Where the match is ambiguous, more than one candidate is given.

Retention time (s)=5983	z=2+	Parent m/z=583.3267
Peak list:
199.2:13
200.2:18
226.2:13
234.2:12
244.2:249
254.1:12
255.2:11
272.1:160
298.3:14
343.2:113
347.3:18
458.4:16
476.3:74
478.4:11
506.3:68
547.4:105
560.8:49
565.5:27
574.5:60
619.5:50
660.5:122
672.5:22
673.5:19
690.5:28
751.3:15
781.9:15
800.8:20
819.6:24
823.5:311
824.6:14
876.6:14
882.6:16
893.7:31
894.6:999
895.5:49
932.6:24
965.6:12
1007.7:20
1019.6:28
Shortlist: {"[Carbamidomethyl]-TLAYLAELSK": "likely"}
Precursor neutral mass: 1164.639 Da
Identified fragments: 234.2 -> y2; 244.2 -> a2; 272.1 -> b2; 343.2 -> b3; 347.3 -> y3; 476.3 -> y4; 506.3 -> b4; 547.4 -> y5; 574.5 -> prec-H2O 2+; 619.5 -> b5; 660.5 -> y6; 672.5 -> b6-H2O; 690.5 -> b6; 819.6 -> b7; 823.5 -> y7; 824.6 -> y7 isotope; 894.6 -> y8; 895.5 -> y8 isotope; 932.6 -> b8; 1019.6 -> b9

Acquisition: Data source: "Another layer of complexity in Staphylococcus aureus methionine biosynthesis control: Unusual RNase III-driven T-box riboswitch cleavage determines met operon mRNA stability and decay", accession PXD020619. The sample derives from Staphylococcus aureus subsp. aureus str. Newman. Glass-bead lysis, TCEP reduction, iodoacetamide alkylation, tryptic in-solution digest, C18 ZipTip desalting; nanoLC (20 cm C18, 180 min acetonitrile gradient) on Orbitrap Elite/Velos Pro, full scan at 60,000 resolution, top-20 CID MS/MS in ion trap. Conditions of this sample: strain: Newman; material: cells; medium: chemically defined medium without methionine; treatment: methionine addition after methionine deprivation; dose: 10 mM methionine; time: 240 min after methionine addition; method: Orbitrap Elite, label-free. Proteins were proteolysed with trypsin. The method of fragmentation was CID. Fragment m/z values are accurate only to about 0.5.